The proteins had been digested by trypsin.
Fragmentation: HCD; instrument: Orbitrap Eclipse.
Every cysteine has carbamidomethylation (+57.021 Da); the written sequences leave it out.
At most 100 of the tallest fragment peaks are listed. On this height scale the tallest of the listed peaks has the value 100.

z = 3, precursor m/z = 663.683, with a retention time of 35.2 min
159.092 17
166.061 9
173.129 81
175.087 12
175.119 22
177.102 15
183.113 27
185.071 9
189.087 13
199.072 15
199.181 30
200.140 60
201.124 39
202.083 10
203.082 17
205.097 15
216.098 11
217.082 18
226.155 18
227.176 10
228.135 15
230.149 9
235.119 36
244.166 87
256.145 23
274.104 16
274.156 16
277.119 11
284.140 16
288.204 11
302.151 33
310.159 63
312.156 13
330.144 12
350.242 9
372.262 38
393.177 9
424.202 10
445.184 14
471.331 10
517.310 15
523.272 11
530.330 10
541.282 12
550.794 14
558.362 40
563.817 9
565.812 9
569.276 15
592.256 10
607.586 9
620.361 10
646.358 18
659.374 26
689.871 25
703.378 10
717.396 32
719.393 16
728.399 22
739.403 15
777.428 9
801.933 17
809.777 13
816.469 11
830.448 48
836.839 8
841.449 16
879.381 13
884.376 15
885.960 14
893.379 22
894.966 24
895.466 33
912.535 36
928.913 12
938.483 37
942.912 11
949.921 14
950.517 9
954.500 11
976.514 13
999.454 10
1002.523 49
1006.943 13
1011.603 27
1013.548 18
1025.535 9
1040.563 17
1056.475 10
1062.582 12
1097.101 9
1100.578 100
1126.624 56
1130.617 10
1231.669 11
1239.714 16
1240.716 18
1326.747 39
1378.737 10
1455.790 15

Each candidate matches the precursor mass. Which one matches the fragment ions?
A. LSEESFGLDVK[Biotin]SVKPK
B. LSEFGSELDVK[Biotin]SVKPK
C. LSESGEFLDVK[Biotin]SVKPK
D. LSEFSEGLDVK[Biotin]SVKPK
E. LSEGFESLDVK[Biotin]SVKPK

E, sequence LSEGFESLDVK[Biotin]SVKPK. A count of matched b and y ions gives 14 for A, 16 for B, 14 for C, 14 for D and 18 for E.

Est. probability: 0.90
Marked peaks: 173.129 is a2 | 183.113 is b2-H2O | 201.124 is b2 | 226.155 is y2-H2O | 244.166 is y2 | 274.104 is int. SEG | 312.156 is b3-H2O | 372.262 is y3 | 471.331 is y4 | 523.272 is int. VK[Biotin]S-H2O | 541.282 is int. VK[Biotin]S | 558.362 is y5 | 563.817 is y8²⁺ | 569.276 is int. DVK[Biotin] | 620.361 is y9²⁺ | 719.393 is y11-H2O²⁺ | 728.399 is y11²⁺ | 801.933 is y12²⁺ | 830.448 is y13²⁺ | 885.960 is y14-H2O²⁺ | 894.966 is y14²⁺ | 895.466 is y14²⁺ M+1 | 912.535 is y6 | 938.483 is y15²⁺ | 1011.603 is y7 | 1126.624 is y8 | 1239.714 is y9 | 1240.716 is y9 M+1 | 1326.747 is y10 | 1455.790 is y11